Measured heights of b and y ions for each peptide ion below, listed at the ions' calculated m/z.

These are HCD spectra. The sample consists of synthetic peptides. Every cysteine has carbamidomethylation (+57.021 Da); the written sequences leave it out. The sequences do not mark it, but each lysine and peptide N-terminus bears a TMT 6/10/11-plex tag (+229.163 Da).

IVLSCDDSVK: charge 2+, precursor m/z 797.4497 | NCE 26
343.254 ... 799 b1+,
376.276 ... 559 y1+,
442.323 ... 709 b2+,
475.344 ... 100 y2+,
555.407 ... 549 b3+,
562.376 ... 999 y3+,
626.326 ... 20 y9++,
642.439 ... 220 b4+,
677.403 ... 450 y4+,
792.430 ... 120 y5+,
802.469 ... 70 b5+,
917.496 ... 390 b6+,
952.461 ... 210 y6+,
1032.523 ... 739 b7+,
1039.493 ... 579 y7+,
1119.555 ... 120 b8+,
1152.577 ... 529 y8+,
1218.624 ... 180 b9+,
1251.645 ... 599 y9+

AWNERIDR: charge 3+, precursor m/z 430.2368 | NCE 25
175.119 ... 589 y1+,
202.119 ... 20 y3++,
280.169 ... 280 y4++,
290.146 ... 120 y2+,
301.207 ... 140 b1+,
344.690 ... 30 y5++,
403.230 ... 250 y3+,
443.740 ... 170 b5++,
487.287 ... 140 b2+,
494.752 ... 80 y7++,
500.282 ... 40 b6++,
557.796 ... 999 b7++,
601.330 ... 150 b3+,
730.372 ... 150 b4+

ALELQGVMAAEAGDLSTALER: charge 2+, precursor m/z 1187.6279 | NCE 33
175.119 ... 340 y1+,
301.207 ... 450 b1+,
304.162 ... 50 y2+,
414.291 ... 390 b2+,
417.246 ... 60 y3+,
488.283 ... 80 y4+,
543.334 ... 999 b3+,
589.330 ... 70 y5+,
656.418 ... 609 b4+,
676.362 ... 120 y6+,
784.477 ... 749 b5+,
789.446 ... 939 y7+,
841.498 ... 450 b6+,
904.473 ... 40 y8+,
940.567 ... 639 b7+,
961.495 ... 150 y9+,
1032.532 ... 330 y10+,
1071.607 ... 360 b8+,
1142.644 ... 250 b9+,
1161.575 ... 200 y11+,
1213.681 ... 200 b10+,
1232.612 ... 330 y12+,
1303.649 ... 320 y13+,
1342.724 ... 190 b11+,
1413.761 ... 80 b12+,
1434.689 ... 450 y14+,
1470.782 ... 40 b13+,
1533.758 ... 80 y15+,
1585.809 ... 190 b14+,
1590.779 ... 380 y16+,
1698.893 ... 30 b15+,
1718.838 ... 150 y17+,
1831.922 ... 70 y18+,
1960.964 ... 30 y19+

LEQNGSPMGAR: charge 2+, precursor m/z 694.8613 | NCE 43
175.119 ... 999 y1+,
246.156 ... 90 y2+,
303.178 ... 140 y3+,
343.254 ... 719 b1+,
434.218 ... 60 y4+,
472.297 ... 729 b2+,
531.271 ... 460 y5+,
600.355 ... 400 b3+,
618.303 ... 100 y6+,
675.324 ... 270 y7+,
714.398 ... 240 b4+,
771.420 ... 380 b5+,
789.367 ... 170 y8+,
858.452 ... 569 b6+,
917.426 ... 320 y9+,
1046.468 ... 360 y10+,
1086.545 ... 30 b8+,
1143.567 ... 50 b9+

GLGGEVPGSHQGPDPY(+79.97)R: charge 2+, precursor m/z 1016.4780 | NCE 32
175.119 ... 60 y1+,
287.192 ... 50 b1+,
400.276 ... 80 b2+,
457.297 ... 40 b3+,
514.319 ... 30 b4+,
515.201 ... 999 y3+,
643.361 ... 230 b5+,
727.281 ... 30 y5+,
742.430 ... 340 b6+,
759.381 ... 40 b14++,
784.303 ... 80 y6+,
896.504 ... 20 b8+,
929.422 ... 20 b16++,
983.536 ... 50 b9+,
1049.420 ... 30 y8+,
1120.595 ... 50 b10+,
1193.474 ... 20 y10+,
1248.653 ... 60 b11+,
1290.526 ... 180 y11+,
1305.675 ... 20 b12+,
1389.595 ... 30 y12+,
1517.755 ... 320 b14+,
1632.680 ... 20 y15+,
1857.837 ... 10 b16+

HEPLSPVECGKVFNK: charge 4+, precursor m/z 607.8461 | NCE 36
184.118 ... 20 b1++,
248.639 ... 90 b2++,
297.166 ... 799 b3++,
353.708 ... 120 b4++,
365.243 ... 10 y5+++,
367.229 ... 310 b1+,
376.276 ... 200 y1+,
397.224 ... 150 b5++,
445.750 ... 160 b6++,
490.319 ... 240 y2+,
495.285 ... 50 b7++,
496.272 ... 929 b2+,
545.981 ... 130 y10+++,
559.806 ... 20 b8++,
574.992 ... 30 y11+++,
593.324 ... 120 b3+,
637.387 ... 320 y3+,
655.886 ... 589 y7++,
706.409 ... 270 b4+,
720.408 ... 999 y8++,
736.456 ... 130 y4+,
769.942 ... 340 y9++,
793.441 ... 380 b5+,
818.468 ... 679 y10++,
846.961 ... 20 b11++,
861.984 ... 250 y11++,
918.526 ... 30 y12++,
989.562 ... 30 b7+,
1118.604 ... 20 b8+

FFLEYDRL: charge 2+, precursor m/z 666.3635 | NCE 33
132.102 ... 40 y1+,
288.203 ... 999 y2+,
377.239 ... 420 b1+,
403.230 ... 30 y3+,
524.307 ... 300 b2+,
566.293 ... 320 y4+,
600.816 ... 400 b7++,
637.391 ... 280 b3+,
695.336 ... 120 y5+,
766.434 ... 609 b4+,
808.420 ... 120 y6+,
929.497 ... 120 b5+,
955.488 ... 240 y7+,
1044.524 ... 470 b6+

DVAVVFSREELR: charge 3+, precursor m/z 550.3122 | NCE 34
175.119 ... 400 y1+,
288.203 ... 999 y2+,
345.197 ... 120 b1+,
351.698 ... 20 y5++,
395.214 ... 30 y6++,
417.246 ... 70 y3+,
444.266 ... 100 b2+,
468.749 ... 20 y7++,
515.303 ... 380 b3+,
518.283 ... 30 y8++,
546.288 ... 100 y4+,
552.324 ... 110 b8++,
567.817 ... 20 y9++,
603.336 ... 90 y10++,
614.371 ... 500 b4+,
616.845 ... 120 b9++,
652.870 ... 200 y11++,
681.367 ... 979 b10++,
713.440 ... 180 b5+,
737.909 ... 170 b11++,
860.508 ... 20 b6+

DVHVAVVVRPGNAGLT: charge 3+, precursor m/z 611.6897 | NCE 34
120.066 ... 170 y1+,
233.150 ... 40 y2+,
291.166 ... 999 b3++,
340.700 ... 470 b4++,
345.197 ... 200 b1+,
376.219 ... 589 b5++,
425.753 ... 150 b6++,
444.266 ... 360 b2+,
475.287 ... 30 b7++,
581.324 ... 440 b3+,
602.872 ... 70 b9++,
629.325 ... 40 y7+,
680.393 ... 50 b4+,
736.930 ... 50 b12++,
751.430 ... 70 b5+,
772.449 ... 40 b13++,
785.426 ... 30 y8+,
800.960 ... 430 b14++,
850.498 ... 50 b6+,
857.502 ... 40 b15++,
884.495 ... 80 y9+,
949.567 ... 10 b7+,
983.563 ... 100 y10+,
1082.632 ... 90 y11+,
1153.669 ... 120 y12+,
1252.737 ... 10 y13+

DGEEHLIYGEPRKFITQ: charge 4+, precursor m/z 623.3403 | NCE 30
147.076 ... 197 y1+,
345.197 ... 93 b1+,
399.185 ... 999 b5++,
455.727 ... 441 b6++,
512.269 ... 139 b7++,
531.261 ... 116 b3+,
559.848 ... 558 y7++,
593.801 ... 46 b8++,
611.019 ... 70 y13+++,
622.311 ... 35 b9++,
652.880 ... 163 y9++,
654.033 ... 35 y14+++,
660.304 ... 372 b4+,
686.833 ... 105 b10++,
734.411 ... 593 y10++,
790.954 ... 767 y11++,
797.363 ... 105 b5+,
847.496 ... 325 y12++

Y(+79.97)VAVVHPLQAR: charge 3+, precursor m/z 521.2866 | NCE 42
175.119 ... 160 y1+,
246.156 ... 40 y2+,
292.679 ... 70 y5++,
361.209 ... 40 y6++,
374.215 ... 120 y3+,
473.200 ... 150 b1+,
487.299 ... 180 y4+,
489.754 ... 10 b6++,
572.268 ... 260 b2+,
584.352 ... 999 y5+,
643.305 ... 739 b3+,
721.410 ... 120 y6+,
742.374 ... 559 b4+,
820.479 ... 30 y7+,
841.442 ... 190 b5+